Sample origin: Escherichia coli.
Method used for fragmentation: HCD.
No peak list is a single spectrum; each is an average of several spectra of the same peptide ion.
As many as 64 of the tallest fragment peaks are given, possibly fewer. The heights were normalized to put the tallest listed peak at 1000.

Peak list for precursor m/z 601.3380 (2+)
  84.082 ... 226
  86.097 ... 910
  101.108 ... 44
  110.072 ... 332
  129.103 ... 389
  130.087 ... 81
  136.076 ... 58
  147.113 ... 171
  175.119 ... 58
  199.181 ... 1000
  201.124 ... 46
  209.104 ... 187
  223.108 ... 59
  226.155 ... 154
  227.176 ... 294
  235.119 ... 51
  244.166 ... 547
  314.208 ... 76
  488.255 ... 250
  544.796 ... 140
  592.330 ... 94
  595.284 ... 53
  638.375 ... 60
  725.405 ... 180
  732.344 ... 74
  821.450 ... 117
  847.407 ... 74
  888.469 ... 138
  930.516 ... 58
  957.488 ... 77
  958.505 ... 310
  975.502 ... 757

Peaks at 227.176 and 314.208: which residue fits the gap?
With a residue mass of 87.032, serine (S) matches the gap of 87.032.

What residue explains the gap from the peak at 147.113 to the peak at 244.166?
Difference 97.053, in line with proline (P) (residue mass 97.053).

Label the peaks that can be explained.
147.113 = y1, 244.166 = y2, 638.375 = y5, 725.405 = y6, 888.469 = y7, 975.502 = y8, 488.255 = y8^2+, 544.796 = y9^2+, 227.176 = b2, 314.208 = b3, 821.450 = b7, 958.505 = b8, 129.103 = y1-H2O, 130.087 = y1-NH3, 226.155 = y2-H2O, 957.488 = y8-H2O, 199.181 = a2, 930.516 = a8, 592.330 = precursor-H2O^2+, 201.124 = int IS, 235.119 = int HP, 84.082 = imm K-NH3, 86.097 = imm L/I, 101.108 = imm K, 110.072 = imm H, 136.076 = imm Y

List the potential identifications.
LISYSTRHPK - 99%

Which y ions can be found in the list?
y1, y2, y5, y6, y7, y8 and y9.

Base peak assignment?
mz=199.181; ion=a2; description=the first 2 residues (LI), charge 1+, minus CO

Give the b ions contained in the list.
b2, b3, b7 and b8.

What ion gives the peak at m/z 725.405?
You are looking at y6 at m/z 725.405, which corresponds to the last 6 residues (STRHPK), charge 1+.